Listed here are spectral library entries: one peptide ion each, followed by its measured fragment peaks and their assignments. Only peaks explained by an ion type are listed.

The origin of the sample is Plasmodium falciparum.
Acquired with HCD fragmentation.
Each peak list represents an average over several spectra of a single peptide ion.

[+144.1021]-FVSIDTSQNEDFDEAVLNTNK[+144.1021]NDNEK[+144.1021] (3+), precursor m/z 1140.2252
productMz = 145.109; h = 88; annotation = tag ion
productMz = 173.129; h = 8; annotation = int. SI-CO
productMz = 198.088; h = 6; annotation = int. SQ-H2O
productMz = 199.072; h = 7; annotation = int. DT-H2O
productMz = 201.124; h = 8; annotation = int. SI
productMz = 216.099; h = 19; annotation = int. SQ
productMz = 217.083; h = 10; annotation = int. DT
productMz = 226.083; h = 12; annotation = int. NE-H2O
productMz = 228.135; h = 8; annotation = int. LN
productMz = 230.079; h = 8; annotation = int. ND
productMz = 235.108; h = 8; annotation = int. DF-CO
productMz = 243.110; h = 7; annotation = int. QN
productMz = 244.094; h = 18; annotation = int. NE
productMz = 245.078; h = 17; annotation = int. ED
productMz = 263.104; h = 12; annotation = int. DF
productMz = 264.184; h = 23; annotation = a1+
productMz = 291.216; h = 100; annotation = y1+
productMz = 292.179; h = 85; annotation = b1+
productMz = 316.115; h = 10; annotation = int. DEA
productMz = 359.121; h = 11; annotation = int. NED
productMz = 363.253; h = 11; annotation = a2+
productMz = 378.132; h = 7; annotation = int. DFD
productMz = 391.248; h = 42; annotation = b2+
productMz = 392.148; h = 6; annotation = int. EDF
productMz = 402.248; h = 13; annotation = y2-H2O+
productMz = 420.259; h = 18; annotation = y2+
productMz = 450.285; h = 9; annotation = a3+
productMz = 460.270; h = 77; annotation = b3-H2O+
productMz = 478.280; h = 63; annotation = b3+
productMz = 517.276; h = 7; annotation = y3-NH3+
productMz = 534.303; h = 48; annotation = y3+
productMz = 563.371; h = 9; annotation = a4+
productMz = 573.355; h = 38; annotation = b4-H2O+
productMz = 591.365; h = 15; annotation = b4+
productMz = 625.838; h = 7; annotation = y8++
productMz = 649.330; h = 12; annotation = y4+
productMz = 682.859; h = 9; annotation = y9++
productMz = 706.393; h = 65; annotation = b5+
productMz = 739.400; h = 12; annotation = y10++
productMz = 763.372; h = 18; annotation = y5+
productMz = 789.431; h = 12; annotation = b6-H2O+
productMz = 807.441; h = 14; annotation = b6+
productMz = 876.464; h = 8; annotation = b7-H2O+
productMz = 1035.574; h = 12; annotation = y6+
productMz = 1149.617; h = 10; annotation = y7+
productMz = 1250.666; h = 11; annotation = y8+
productMz = 1347.685; h = 8; annotation = y9-NH3+
productMz = 1364.709; h = 14; annotation = y9+
productMz = 1477.794; h = 14; annotation = y10+
Estimated probability: 0.99

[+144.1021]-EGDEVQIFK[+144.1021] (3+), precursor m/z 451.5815
productMz = 145.109; h = 17; annotation = tag ion
productMz = 173.056; h = 1; annotation = int. GD
productMz = 219.646; h = 3; annotation = y2++
productMz = 228.135; h = 2; annotation = int. VQ
productMz = 246.158; h = 7; annotation = a1+
productMz = 274.153; h = 11; annotation = b1+
productMz = 274.189; h = 1; annotation = y1-NH3+
productMz = 291.216; h = 100; annotation = y1+
productMz = 331.175; h = 4; annotation = b2+
productMz = 428.191; h = 2; annotation = b3-H2O+
productMz = 438.285; h = 90; annotation = y2+
productMz = 446.202; h = 97; annotation = b3+
productMz = 547.250; h = 15; annotation = a4+
productMz = 551.370; h = 23; annotation = y3+
productMz = 557.234; h = 2; annotation = b4-H2O+
productMz = 575.245; h = 99; annotation = b4+
productMz = 646.320; h = 7; annotation = a5+
productMz = 656.302; h = 1; annotation = b5-H2O+
productMz = 662.402; h = 13; annotation = y4-NH3+
productMz = 674.314; h = 20; annotation = b5+
productMz = 679.429; h = 2; annotation = y4+
productMz = 774.379; h = 1; annotation = a6+
productMz = 802.372; h = 8; annotation = b6+
Estimated probability: 0.99

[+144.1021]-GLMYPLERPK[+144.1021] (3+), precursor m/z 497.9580
productMz = 136.076; h = 16; annotation = Imm-Y
productMz = 145.108; h = 23; annotation = tag ion
productMz = 202.130; h = 6; annotation = b1+
productMz = 291.215; h = 100; annotation = y1+
productMz = 315.215; h = 7; annotation = b2+
productMz = 383.204; h = 18; annotation = int. ERP
productMz = 388.268; h = 21; annotation = y2+
productMz = 442.278; h = 19; annotation = y6++
productMz = 446.255; h = 8; annotation = b3+
productMz = 523.810; h = 12; annotation = y7++
productMz = 527.343; h = 6; annotation = y3-NH3+
productMz = 544.370; h = 13; annotation = y3+
productMz = 552.803; h = 5; annotation = b8++
productMz = 581.325; h = 7; annotation = a4+
productMz = 589.330; h = 6; annotation = y8++
productMz = 609.319; h = 15; annotation = b4+
productMz = 883.549; h = 16; annotation = y6+
Estimated probability: 0.98

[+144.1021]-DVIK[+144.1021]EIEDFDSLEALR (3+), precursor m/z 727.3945
productMz = 145.108; h = 32; annotation = tag ion
productMz = 158.092; h = 20; annotation = y1-NH3+
productMz = 175.119; h = 35; annotation = y1+
productMz = 260.135; h = 22; annotation = b1+
productMz = 359.240; h = 16; annotation = y3+
productMz = 372.744; h = 35; annotation = b4++
productMz = 437.268; h = 100; annotation = b5++
productMz = 488.282; h = 18; annotation = y4+
productMz = 493.811; h = 23; annotation = b6++
productMz = 558.328; h = 40; annotation = b7++
productMz = 601.368; h = 20; annotation = y5+
productMz = 615.844; h = 92; annotation = b8++
productMz = 688.399; h = 84; annotation = y6+
productMz = 746.894; h = 21; annotation = b10++
productMz = 790.407; h = 18; annotation = b11++
productMz = 803.421; h = 35; annotation = y7+
productMz = 950.496; h = 44; annotation = y8+
Estimated probability: 0.99

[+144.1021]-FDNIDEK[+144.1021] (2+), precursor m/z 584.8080
productMz = 145.108; h = 40; annotation = tag ion
productMz = 264.183; h = 10; annotation = a1+
productMz = 291.215; h = 100; annotation = y1+
productMz = 292.179; h = 9; annotation = b1+
productMz = 402.249; h = 32; annotation = y2-H2O+
productMz = 407.204; h = 19; annotation = b2+
productMz = 420.259; h = 95; annotation = y2+
productMz = 521.246; h = 27; annotation = b3+
productMz = 535.281; h = 30; annotation = y3+
productMz = 576.300; h = 14; annotation = p-NH3++
productMz = 634.329; h = 12; annotation = b4+
productMz = 648.367; h = 14; annotation = y4+
productMz = 745.380; h = 11; annotation = y5-NH3+
productMz = 749.359; h = 45; annotation = b5+
productMz = 762.406; h = 19; annotation = y5+
productMz = 877.436; h = 23; annotation = y6+
productMz = 878.404; h = 9; annotation = b6+
Estimated probability: 0.99

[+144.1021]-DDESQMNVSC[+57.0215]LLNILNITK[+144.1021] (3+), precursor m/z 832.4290
productMz = 104.053; h = 21; annotation = Imm-M
productMz = 133.044; h = 20; annotation = Imm-C(cam)
productMz = 145.108; h = 13; annotation = tag ion
productMz = 291.216; h = 100; annotation = y1+
productMz = 341.219; h = 22; annotation = int. LLN
productMz = 375.165; h = 18; annotation = b2+
productMz = 392.264; h = 74; annotation = y2+
productMz = 504.208; h = 23; annotation = b3+
productMz = 505.349; h = 30; annotation = y3+
productMz = 591.241; h = 14; annotation = b4+
productMz = 619.391; h = 64; annotation = y4+
productMz = 701.287; h = 18; annotation = b5-H2O+
productMz = 719.298; h = 67; annotation = b5+
productMz = 732.477; h = 70; annotation = y5+
productMz = 845.562; h = 21; annotation = y6+
productMz = 850.338; h = 31; annotation = b6+
productMz = 959.604; h = 29; annotation = y7+
productMz = 964.383; h = 73; annotation = b7+
productMz = 1063.449; h = 32; annotation = b8+
productMz = 1132.470; h = 17; annotation = b9-H2O+
Estimated probability: 0.99